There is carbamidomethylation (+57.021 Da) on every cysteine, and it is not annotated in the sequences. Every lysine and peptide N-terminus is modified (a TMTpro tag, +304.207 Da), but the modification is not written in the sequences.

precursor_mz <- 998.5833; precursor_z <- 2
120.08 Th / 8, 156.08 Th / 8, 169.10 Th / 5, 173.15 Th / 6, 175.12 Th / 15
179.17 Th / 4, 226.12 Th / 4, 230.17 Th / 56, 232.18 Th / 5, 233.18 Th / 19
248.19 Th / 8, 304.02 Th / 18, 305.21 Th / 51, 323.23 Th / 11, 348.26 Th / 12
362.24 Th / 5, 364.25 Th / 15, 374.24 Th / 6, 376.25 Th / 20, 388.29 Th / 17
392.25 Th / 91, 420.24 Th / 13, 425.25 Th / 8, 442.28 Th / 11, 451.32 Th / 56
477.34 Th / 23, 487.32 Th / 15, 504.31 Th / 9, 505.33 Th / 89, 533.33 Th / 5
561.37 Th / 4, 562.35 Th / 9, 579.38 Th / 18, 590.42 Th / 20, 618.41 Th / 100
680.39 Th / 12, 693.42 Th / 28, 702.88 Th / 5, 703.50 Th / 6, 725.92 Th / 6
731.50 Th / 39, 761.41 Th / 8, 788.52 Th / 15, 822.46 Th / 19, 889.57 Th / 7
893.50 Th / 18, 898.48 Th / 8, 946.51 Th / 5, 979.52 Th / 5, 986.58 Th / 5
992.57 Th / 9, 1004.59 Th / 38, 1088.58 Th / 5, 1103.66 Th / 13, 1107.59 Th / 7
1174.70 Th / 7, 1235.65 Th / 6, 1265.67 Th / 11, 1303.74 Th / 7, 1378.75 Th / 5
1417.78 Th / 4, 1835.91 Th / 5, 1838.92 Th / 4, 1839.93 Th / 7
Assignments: 451.32 -> y1, 579.38 -> y2, 693.42 -> y3, 822.46 -> y4, 893.50 -> y5, 992.57 -> y6, 1107.59 -> y7, 1265.67 -> y9, 1378.75 -> y10, 392.25 -> b1, 505.33 -> b2, 618.41 -> b3, 731.50 -> b4, 788.52 -> b5, 889.57 -> b6, 1004.59 -> b7, 1103.66 -> b8, 1174.70 -> b9, 1303.74 -> b10, 1417.78 -> b11, 561.37 -> y2-H2O, 562.35 -> y2-NH3, 487.32 -> b2-H2O, 986.58 -> b7-H2O, 364.25 -> a1, 477.34 -> a2, 590.42 -> a3, 703.50 -> a4, 305.21 -> whole tag
Sequences that fit:
  SLLLGTDVAENQK 0.99
Modifications: only the fixed ones; Chemical formula: C75[13C]14H152N18[15N]4O28; Theoretical neutral mass: 1995.1498 Da; Error: +1.1 ppm; Share of listed intensity explained: 68%; Bonds covered: 12 of 12; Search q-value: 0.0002; Order not shown by the fragments: none

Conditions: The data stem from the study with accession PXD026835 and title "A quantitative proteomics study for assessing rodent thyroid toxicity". The biological source of the sample is Rattus norvegicus. Male Wistar rats were fed the direct thyroid toxicant propylthiouracil or the indirect toxicant phenytoin at two doses for 2 or 4 weeks, or 4 weeks plus 2 weeks recovery, with vehicle-diet controls, to study thyroid toxicity by multi-omics. Liver and thyroid proteomes were measured in TMTpro 16-plex mixes, each combining treatment groups, controls and a pooled reference. The runs here are the two fractions of one liver TMT mix. Experimental condition: strain: Wistar (RjHan:WI), male; material: liver; fraction: 1. The protein sample was treated with trypsin for digestion. Acquisition: HCD on Q Exactive HF.